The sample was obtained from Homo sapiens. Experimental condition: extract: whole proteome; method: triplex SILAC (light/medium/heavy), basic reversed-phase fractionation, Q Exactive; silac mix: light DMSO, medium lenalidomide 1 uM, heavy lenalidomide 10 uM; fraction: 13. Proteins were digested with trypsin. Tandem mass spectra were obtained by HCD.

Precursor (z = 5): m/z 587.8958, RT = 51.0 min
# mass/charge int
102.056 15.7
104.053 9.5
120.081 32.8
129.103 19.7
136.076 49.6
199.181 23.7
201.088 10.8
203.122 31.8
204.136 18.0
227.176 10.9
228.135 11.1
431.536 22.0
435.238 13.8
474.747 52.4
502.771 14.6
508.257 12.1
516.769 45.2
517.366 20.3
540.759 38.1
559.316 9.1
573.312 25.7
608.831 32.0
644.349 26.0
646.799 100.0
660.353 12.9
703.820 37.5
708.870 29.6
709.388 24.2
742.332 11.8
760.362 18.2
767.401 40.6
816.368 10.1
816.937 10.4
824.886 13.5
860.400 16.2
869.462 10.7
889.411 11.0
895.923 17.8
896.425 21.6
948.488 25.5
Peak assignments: y2 +GK (204.14), y9++ (540.76), y11++ +PD (646.80), y11+++ (431.54), y12++ +N (703.82), y13++ +L (760.36), y14++ +E (824.89), y15++ +A (860.40), y16++ +A (895.92), b8 (869.46), b8++ (435.24), b9++ +Y (516.77), b10++ +L (573.31), b11++ +A (608.83), b12++ +A (644.35), b13++ +E (708.87), y1-H2O (129.10), y14-NH3++ (816.37), b9-NH3++ (508.26), int AE (201.09), int LN (228.14), E immonium (102.06), F immonium (120.08), Y immonium (136.08), y16++ isotope (896.43)
Likeliest peptide: FKHLATGNYLAAELNPDYRDAQNEGK [fairly high]
Modified residues: none | Calculated monoisotopic mass: 2934.4260 Da | Explained intensity: 68% | Bonds covered: 10 of 25 | Protein match: Inositol 1,4,5-trisphosphate-gated calcium channel ITPR2 (ITPR2, Q14571) | Residues: 305-330 | Organism: Homo sapiens | Precursor neutral mass: 2934.443 Da | Order taken from the database: F1-N8, P16-D17, Y18-E24, G25-K26